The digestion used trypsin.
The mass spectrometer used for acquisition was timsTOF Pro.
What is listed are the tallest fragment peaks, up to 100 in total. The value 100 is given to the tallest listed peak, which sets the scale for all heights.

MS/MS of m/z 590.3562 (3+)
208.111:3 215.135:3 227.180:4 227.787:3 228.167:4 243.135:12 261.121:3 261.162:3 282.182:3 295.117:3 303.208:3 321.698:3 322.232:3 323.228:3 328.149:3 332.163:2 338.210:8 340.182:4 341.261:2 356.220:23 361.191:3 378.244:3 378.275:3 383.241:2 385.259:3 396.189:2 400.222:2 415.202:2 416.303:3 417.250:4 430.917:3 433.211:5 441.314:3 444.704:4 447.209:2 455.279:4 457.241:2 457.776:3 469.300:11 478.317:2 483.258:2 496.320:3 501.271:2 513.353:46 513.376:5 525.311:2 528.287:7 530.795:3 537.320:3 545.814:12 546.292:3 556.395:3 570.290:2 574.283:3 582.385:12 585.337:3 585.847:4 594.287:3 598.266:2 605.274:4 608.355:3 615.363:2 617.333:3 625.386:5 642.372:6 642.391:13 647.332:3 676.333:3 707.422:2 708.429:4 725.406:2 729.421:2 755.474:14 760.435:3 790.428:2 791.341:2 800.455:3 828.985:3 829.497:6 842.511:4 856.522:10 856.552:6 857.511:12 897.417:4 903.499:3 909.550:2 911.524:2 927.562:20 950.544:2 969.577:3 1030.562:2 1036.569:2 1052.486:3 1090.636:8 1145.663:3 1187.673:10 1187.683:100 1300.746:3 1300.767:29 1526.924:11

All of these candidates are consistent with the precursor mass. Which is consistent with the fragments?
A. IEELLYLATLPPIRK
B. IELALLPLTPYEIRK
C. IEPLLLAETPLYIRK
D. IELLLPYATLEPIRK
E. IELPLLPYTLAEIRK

Answer: D
Compare the matched b and y ions: 5 for A, 7 for B, 7 for C, 20 for D and 8 for E.

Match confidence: 0.99
Assigned peaks: y2 303.208, y3 416.303, y4 513.353, y5 642.391, y5++ 321.698, y6 755.474, y6++ 378.244, y7 856.522, y8 927.562, y9 1090.636, y9++ 545.814, y10 1187.673, y11 1300.767, y12++ 707.422, y13 1526.924, b2 243.135, b3 356.220, b4 469.300, b5 582.385, b7 842.511, y4-NH3 496.320, y8-H2O 909.550, y8-H2O++ 455.279, y10-H2O++ 585.337, y11-NH3++ 642.372, b3-H2O 338.210, a2 215.135, int(PY) 261.121, int(PYATL) 546.292